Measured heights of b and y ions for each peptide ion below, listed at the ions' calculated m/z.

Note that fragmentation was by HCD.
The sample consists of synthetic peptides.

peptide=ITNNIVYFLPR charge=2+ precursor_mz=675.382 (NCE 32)
175.119=50 "y1"
215.139=100 "b2"
272.172=220 "y2"
329.182=30 "b3"
385.256=120 "y3"
443.225=220 "b4"
511.295=90 "y8^2"
532.324=190 "y4"
556.309=80 "b5"
655.377=10 "b6"
695.388=579 "y5"
794.456=999 "y6"
907.540=180 "y7"
1021.583=140 "y8"
1135.626=190 "y9"
1236.674=60 "y10"

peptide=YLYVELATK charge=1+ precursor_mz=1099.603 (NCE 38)
147.113=80 "y1"
248.160=180 "y2"
277.155=999 "b2"
319.198=130 "y3"
432.282=110 "y4"
440.218=390 "b3"
539.286=50 "b4"
561.324=50 "y5"
660.393=30 "y6"
668.329=30 "b5"

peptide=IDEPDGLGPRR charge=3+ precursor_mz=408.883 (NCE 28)
175.119=50 "y1"
229.118=190 "b2"
243.151=20 "y4^2"
328.204=639 "y6^2"
358.161=20 "b3"
385.717=70 "y7^2"
434.243=839 "y8^2"
485.294=20 "y4"
498.765=569 "y9^2"
556.278=999 "y10^2"
655.400=10 "y6"

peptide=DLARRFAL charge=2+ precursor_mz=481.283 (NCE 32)
132.102=103 "y1"
203.139=34 "y2"
229.118=103 "b2"
306.682=69 "b5^2"
367.227=344 "y6^2"
415.735=69 "b7^2"
423.769=999 "y7^2"

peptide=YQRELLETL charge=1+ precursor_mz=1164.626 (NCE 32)
292.129=280 "b2"
448.230=410 "b3"
577.273=250 "b4"
690.357=130 "b5"
803.441=280 "b6"
873.504=160 "y7"
932.484=999 "b7"
1033.531=240 "b8"

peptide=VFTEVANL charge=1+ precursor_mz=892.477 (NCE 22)
246.145=80 "y2"
317.182=70 "y3"
416.250=190 "y4"
477.234=709 "b4"
545.293=120 "y5"
576.303=999 "b5"
646.341=240 "y6"
647.340=979 "b6"
761.383=569 "b7"

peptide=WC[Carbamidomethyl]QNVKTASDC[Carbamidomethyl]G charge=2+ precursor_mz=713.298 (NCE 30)
236.070=999 "y2"
347.117=659 "b2"
438.129=180 "y4"
589.219=160 "b4"
688.287=380 "b5"
738.309=869 "y7"
837.377=250 "y8"
951.420=490 "y9"
1079.479=559 "y10"
1190.526=260 "b10"
1239.509=330 "y11"